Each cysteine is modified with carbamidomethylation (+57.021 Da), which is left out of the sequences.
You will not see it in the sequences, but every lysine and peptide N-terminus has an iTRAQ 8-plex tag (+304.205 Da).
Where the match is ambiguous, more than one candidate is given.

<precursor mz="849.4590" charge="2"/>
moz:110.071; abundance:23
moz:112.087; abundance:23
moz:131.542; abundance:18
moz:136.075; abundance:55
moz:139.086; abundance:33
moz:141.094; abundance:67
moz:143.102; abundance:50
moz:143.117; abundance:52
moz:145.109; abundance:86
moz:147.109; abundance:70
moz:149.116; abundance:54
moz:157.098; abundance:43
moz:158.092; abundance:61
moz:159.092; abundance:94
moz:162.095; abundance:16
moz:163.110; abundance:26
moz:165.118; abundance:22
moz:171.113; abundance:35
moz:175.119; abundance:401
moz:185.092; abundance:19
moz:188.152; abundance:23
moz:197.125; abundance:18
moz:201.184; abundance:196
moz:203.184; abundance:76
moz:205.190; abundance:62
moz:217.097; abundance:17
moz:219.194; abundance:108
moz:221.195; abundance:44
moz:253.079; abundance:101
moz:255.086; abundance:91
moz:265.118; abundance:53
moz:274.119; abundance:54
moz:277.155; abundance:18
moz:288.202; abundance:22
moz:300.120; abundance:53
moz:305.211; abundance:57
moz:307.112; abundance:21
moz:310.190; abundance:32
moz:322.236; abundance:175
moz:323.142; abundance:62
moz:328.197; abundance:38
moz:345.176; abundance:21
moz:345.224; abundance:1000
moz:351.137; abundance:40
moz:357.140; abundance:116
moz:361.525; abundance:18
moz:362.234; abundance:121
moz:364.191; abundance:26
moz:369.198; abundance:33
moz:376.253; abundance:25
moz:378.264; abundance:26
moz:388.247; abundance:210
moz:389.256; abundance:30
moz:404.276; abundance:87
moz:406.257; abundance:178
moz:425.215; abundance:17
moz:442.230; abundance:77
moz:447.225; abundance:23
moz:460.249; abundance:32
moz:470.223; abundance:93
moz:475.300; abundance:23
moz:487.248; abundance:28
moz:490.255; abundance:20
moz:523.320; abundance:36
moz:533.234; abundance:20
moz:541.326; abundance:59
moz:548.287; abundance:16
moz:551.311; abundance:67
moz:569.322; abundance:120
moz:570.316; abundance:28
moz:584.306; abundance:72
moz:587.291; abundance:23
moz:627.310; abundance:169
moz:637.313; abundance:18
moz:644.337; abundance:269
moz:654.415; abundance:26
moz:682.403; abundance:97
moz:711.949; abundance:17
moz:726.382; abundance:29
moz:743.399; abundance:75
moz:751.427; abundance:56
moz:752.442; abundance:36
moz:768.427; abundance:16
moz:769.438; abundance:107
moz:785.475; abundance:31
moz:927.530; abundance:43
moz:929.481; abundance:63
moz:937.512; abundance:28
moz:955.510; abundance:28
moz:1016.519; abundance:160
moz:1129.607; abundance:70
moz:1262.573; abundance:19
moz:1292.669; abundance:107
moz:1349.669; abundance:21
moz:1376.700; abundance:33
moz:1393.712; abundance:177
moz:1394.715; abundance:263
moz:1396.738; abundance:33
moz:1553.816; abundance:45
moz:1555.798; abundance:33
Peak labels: immonium R-NH3 (112.087) | immonium Y (136.075) | internal GI-CO (143.117) | internal PS-CO (157.098) | y1-NH3 (158.092) | immonium W (159.092) | internal GI (171.113) | y1 (175.119) | internal PS (185.092) | internal SW (274.119) | internal YL (277.155) | y2 (288.202) | internal PSD (300.120) | cleaved tag (305.211) | y3-NH3 (328.197) | y3 (345.224) | internal PSDG (357.140) | a1 (378.264) | b1 (406.257) | y4 (460.249) | internal PSDGI (470.223) | a2 (541.326) | b2-H2O (551.311) | b2 (569.322) | y6-NH3 (627.310) | y6 (644.337) | a3 (654.415) | b3 (682.403) | y7-NH3 (726.382) | y7 (743.399) | b4-H2O (751.427) | b4 (769.438) | y8 (929.481) | b5-H2O (937.512) | b5 (955.510) | y9 (1016.519) | y10 (1129.607) | y11 (1292.669)
Suggested sequence: TYLSWVPSDGIR
Confidence: secure, 99%
Monoisotopic mass: 1696.9091 Da; Precursor mass error: -3.3 ppm; Matched intensity: 55%; Backbone bonds with an ion: 10 of 11; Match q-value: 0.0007; Organism: Phaeodactylum tricornutum

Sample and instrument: Species: Phaeodactylum tricornutum. The protease used was trypsin. The instrument used was LTQ Orbitrap Velos.